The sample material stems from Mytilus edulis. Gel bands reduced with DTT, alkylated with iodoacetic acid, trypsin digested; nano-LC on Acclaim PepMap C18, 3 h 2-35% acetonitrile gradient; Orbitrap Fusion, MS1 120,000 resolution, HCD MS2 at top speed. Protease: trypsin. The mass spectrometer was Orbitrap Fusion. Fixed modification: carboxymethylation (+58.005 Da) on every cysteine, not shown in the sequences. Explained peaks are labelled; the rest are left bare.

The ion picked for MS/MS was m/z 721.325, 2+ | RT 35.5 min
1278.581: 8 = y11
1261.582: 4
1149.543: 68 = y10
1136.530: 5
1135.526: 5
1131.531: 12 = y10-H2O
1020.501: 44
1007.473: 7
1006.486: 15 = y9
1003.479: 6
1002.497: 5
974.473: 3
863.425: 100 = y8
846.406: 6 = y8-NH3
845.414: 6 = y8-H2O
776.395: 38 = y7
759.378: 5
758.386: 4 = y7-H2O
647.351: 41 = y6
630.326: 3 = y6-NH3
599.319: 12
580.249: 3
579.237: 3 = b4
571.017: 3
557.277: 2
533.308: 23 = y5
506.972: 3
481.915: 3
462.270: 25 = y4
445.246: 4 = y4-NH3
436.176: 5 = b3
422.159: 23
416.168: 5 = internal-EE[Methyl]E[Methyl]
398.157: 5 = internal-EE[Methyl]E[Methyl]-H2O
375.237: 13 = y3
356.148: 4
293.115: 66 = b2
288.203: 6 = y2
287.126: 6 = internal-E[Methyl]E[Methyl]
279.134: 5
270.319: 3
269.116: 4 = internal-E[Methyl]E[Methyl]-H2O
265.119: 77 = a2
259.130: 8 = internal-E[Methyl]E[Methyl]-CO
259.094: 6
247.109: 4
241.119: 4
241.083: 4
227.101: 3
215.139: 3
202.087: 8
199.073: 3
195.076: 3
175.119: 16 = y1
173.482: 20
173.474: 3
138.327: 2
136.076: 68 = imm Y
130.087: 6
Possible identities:
- YEE[Methyl]E[Methyl]SENASSLR (90%)
Mods: methylation on E3 and methylation on E4 | Formula: C59H92N16O26 | Monoisotopic mass: 1440.6369 Da | Cleavages seen: 11 of 11 | Precursor neutral mass: 1440.635 Da | Stretches of unproven order: none